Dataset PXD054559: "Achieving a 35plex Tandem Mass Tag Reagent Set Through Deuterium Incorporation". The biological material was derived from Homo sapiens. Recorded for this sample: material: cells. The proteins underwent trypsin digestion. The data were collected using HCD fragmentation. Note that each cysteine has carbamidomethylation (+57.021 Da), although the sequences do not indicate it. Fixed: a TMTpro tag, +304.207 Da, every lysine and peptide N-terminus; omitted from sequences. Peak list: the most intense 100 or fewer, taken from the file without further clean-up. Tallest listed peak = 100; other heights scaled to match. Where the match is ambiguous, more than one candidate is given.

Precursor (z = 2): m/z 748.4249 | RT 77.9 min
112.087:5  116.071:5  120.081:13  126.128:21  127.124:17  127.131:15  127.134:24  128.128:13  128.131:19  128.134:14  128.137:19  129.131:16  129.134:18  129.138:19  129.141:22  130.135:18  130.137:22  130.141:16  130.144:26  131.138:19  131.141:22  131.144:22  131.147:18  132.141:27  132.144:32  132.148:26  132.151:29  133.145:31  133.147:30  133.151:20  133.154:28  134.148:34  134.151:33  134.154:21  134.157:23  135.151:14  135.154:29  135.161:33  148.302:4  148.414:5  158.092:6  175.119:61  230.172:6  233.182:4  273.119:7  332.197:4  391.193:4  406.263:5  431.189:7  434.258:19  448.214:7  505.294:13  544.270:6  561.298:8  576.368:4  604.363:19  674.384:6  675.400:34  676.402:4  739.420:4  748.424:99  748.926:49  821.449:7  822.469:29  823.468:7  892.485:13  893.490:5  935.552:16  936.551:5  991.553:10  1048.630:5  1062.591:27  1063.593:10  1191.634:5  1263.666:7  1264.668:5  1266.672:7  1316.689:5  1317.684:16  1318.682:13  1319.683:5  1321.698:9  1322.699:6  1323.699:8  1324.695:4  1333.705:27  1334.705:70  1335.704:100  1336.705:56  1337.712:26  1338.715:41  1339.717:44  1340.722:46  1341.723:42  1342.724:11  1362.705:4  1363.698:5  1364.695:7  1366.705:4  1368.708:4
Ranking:
* EAVAFLLGTDR 0.99
Chemical formula: C61[13C]7H111N15[15N]2O20
Intensity explained: 69%
Bonds covered: 9 of 10
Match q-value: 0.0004
Measured neutral mass: 1494.835 Da
Stretches of unproven order: T9-D10
Identified fragments:
prec 2+: 748.424
y1: 175.119
prec 2+ iso1: 748.926
tag reporter: 134.148
b4: 675.400
tag reporter: 134.151
tag reporter: 135.161
tag reporter: 132.144
tag reporter: 133.145
tag reporter: 133.147
b5: 822.469
tag reporter: 132.151
tag reporter: 135.154
tag reporter: 133.154
y10: 1062.591
tag reporter: 132.141
tag reporter: 130.144
tag reporter: 132.148
tag reporter: 127.134
tag reporter: 134.157
tag reporter: 131.144
tag reporter: 130.137
tag reporter: 131.141
tag reporter: 129.141
tag reporter: 126.128
tag reporter: 134.154
tag reporter: 133.151
tag reporter: 131.138
b1: 434.258
tag reporter: 128.137
tag reporter: 129.138
tag reporter: 128.131
b3: 604.363
tag reporter: 131.147
tag reporter: 130.135
tag reporter: 129.134
tag reporter: 127.124
tag reporter: 129.131
tag reporter: 130.141
b6: 935.552
tag reporter: 127.131
tag reporter: 135.151
tag reporter: 128.134
F immonium: 120.081
y8: 892.485
b2: 505.294
tag reporter: 128.128
y10 iso1: 1063.593
y9: 991.553
y5: 561.298
b5 iso1: 823.468
y2-NH3: 273.119
y4: 448.214
y4-NH3: 431.189
y7: 821.449
y6: 674.384
y1-NH3: 158.092
y5-NH3: 544.270
a1: 406.263
b6 iso1: 936.551
R-NH3 immonium: 112.087
y8 iso1: 893.490
b7: 1048.630
internal-AFL: 332.197
b4 iso1: 676.402
y3: 391.193
prec-H2O 2+: 739.420
a3: 576.368